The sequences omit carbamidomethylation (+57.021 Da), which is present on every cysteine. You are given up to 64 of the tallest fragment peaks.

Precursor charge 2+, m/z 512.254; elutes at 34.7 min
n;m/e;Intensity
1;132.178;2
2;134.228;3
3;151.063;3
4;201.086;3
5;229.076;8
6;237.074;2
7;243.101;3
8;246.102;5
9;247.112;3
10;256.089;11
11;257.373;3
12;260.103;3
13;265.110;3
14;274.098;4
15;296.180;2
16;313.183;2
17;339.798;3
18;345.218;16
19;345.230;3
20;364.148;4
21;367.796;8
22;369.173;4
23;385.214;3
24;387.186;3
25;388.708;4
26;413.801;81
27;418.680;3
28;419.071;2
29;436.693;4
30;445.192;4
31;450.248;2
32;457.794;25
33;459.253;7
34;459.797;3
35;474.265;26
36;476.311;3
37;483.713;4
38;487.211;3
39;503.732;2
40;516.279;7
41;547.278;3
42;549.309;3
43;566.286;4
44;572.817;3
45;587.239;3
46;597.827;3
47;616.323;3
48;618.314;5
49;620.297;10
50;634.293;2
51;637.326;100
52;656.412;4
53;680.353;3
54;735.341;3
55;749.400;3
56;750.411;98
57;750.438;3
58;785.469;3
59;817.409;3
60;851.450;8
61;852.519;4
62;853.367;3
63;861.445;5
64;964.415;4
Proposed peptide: DGTLASKM(ox)GK, 90%
Calculated monoisotopic mass: 1022.5066 Da | Matched intensity: 44% | Cleavages seen: 4 of 9 | From protein: Tetratricopeptide repeat protein 21B (TTC21B, Q7Z4L5) | Residues the ladder does not order: D1-G2, S6-K10
Explained peaks:
a3: 246.102
b3-H2O: 256.089
b3: 274.098
b4-H2O: 369.173
b4: 387.186
p-NH3 2+: 503.732
y5: 566.286
y6-NH3: 620.297
y6: 637.326
y7: 750.411
y8: 851.450

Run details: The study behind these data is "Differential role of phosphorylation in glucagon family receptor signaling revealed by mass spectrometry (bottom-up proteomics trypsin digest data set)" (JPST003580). The analysed material came from Homo sapiens. Sample details: strain: FreeStyle 293-F; material: cells; treatment: vehicle (DMSO); time: 10 min. Digestion of the proteins employed trypsin.